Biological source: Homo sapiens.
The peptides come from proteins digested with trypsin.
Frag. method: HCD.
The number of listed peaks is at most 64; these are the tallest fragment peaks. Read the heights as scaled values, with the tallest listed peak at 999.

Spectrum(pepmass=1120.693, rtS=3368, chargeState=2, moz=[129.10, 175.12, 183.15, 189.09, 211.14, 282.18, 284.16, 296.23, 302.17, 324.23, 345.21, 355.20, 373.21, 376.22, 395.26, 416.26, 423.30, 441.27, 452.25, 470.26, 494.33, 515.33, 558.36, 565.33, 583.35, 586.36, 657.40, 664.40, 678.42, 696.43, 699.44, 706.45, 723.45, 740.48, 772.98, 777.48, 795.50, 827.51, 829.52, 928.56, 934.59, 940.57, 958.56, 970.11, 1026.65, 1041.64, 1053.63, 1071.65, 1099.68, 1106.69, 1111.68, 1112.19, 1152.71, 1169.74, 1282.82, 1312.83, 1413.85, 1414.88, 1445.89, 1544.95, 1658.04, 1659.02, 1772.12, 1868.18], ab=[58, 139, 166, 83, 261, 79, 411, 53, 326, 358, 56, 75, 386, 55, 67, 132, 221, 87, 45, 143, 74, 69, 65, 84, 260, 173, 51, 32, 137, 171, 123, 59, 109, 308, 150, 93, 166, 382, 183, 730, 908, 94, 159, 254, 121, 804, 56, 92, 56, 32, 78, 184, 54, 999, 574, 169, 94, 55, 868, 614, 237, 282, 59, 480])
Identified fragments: y1 +R 175.12, y3 +LQ 416.26, y4 +V 515.33, y6 +PK 740.48, y7 +S 827.51, y8 +T 928.56, y9 +I 1041.64, y10 +K 1169.74, y11 +I 1282.82, y12 +Y 1445.89, y12^2 723.45, y13 +V 1544.95, y13^2 772.98, y14 +I 1658.04, y14^2 829.52, y16 +PI 1868.18, y16^2 934.59, y17^2 +A 970.11, y18^2 +L 1026.65, b2 +TS 189.09, b3 +L 302.17, b4 +A 373.21, b5 +P 470.26, b6 +I 583.35, b7 +I 696.43, b8 +V 795.50, b9 +Y 958.56, b10 +I 1071.65, b12 +KI 1312.83, y10-17 1152.71, b3-18 284.16, b4-18 355.20, b5-18 452.25, b6-18 565.33, b7-18 678.42, b8-18 777.48, b10-18 1053.63, a4 345.21, precursor-18^2 1111.68, precursor-17^2 1112.19, PI-28 internal 183.15, PI internal 211.14, LAP internal 282.18, PII internal 324.23, IVY internal 376.22, LAPI internal 395.26, PIIV internal 423.30, PIIVY internal 586.36, PIIVYI internal 699.44
First choice: TSLAPIIVYIKITSPKVLQR
Posterior probability: 99%
PTMs: none
Molecular formula: C105H182N26O27
Monoisotopic mass: 2239.3668 Da
Intensity explained: 92%
Source protein: Voltage-dependent L-type calcium channel subunit beta-1 (CACNB1, Q02641)
Observed mass: 2239.371 Da